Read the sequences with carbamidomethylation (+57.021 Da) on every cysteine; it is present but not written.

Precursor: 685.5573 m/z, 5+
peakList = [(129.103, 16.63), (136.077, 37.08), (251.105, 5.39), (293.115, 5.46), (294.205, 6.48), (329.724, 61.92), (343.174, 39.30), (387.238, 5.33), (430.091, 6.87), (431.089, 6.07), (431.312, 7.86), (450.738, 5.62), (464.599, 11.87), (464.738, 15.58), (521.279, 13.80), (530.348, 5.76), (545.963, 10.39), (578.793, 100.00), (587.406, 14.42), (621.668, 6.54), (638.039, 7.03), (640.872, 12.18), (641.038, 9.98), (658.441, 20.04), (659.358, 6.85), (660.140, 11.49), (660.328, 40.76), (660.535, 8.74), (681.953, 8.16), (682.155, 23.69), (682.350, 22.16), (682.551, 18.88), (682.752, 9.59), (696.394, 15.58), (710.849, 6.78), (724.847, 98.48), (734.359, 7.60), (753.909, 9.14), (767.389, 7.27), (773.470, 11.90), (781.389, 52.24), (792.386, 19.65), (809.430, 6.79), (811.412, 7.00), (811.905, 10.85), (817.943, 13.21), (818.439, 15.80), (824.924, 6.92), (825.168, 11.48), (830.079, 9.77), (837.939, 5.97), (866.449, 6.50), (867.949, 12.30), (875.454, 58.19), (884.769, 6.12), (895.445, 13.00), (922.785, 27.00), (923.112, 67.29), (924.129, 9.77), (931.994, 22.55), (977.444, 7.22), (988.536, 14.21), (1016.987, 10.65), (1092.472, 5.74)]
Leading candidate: GRRAEDGSVIDYELIDQDARDLYDAGVKRK - 0.99
PTMs: none
Formula: C145H235N45O51
Precursor error: +9.4 ppm
Protein match: Annexin A2 (ANXA2, P07355)
Protein positions: 177-206
Order not shown by the fragments: G1-D6, G7-V9, A19-D21, G26-V27, K28-K30
Peaks accounted for: y3 = 431.312; y5 = 587.406; y5^2 = 294.205; y6 = 658.441; y6^2 = 329.724; y7 = 773.470; y7^2 = 387.238; y12^2 = 696.394; y12^3 = 464.599; y13^2 = 753.909; y14^2 = 817.943; y15^2 = 875.454; y16^2 = 931.994; y16^3 = 621.668; y17^2 = 988.536; y17^3 = 659.358; b6^2 = 343.174; b9^2 = 464.738; b10^2 = 521.279; b11^2 = 578.793; b12^2 = 660.328; b13^2 = 724.847; b14^2 = 781.389; b15^2 = 837.939; b16^2 = 895.445; b18^2 = 1016.987; b21^3 = 792.386; b22^3 = 830.079; b24^3 = 922.785; y1-18 = 129.103; y14-17^2 = 809.430; y15-18^2 = 866.449; parent-18^5 = 681.953; parent-17^5 = 682.155; YE internal = 293.115; imm Y = 136.077; parent-17^5 isotope = 682.350; parent-17^5 2nd isotope = 682.551; parent-17^5 3rd isotope = 682.752; y14^2 isotope = 818.439; b24^3 isotope = 923.112

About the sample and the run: Sampled organism(s): Homo sapiens. Peptides were produced with trypsin as the protease. The method of fragmentation was HCD.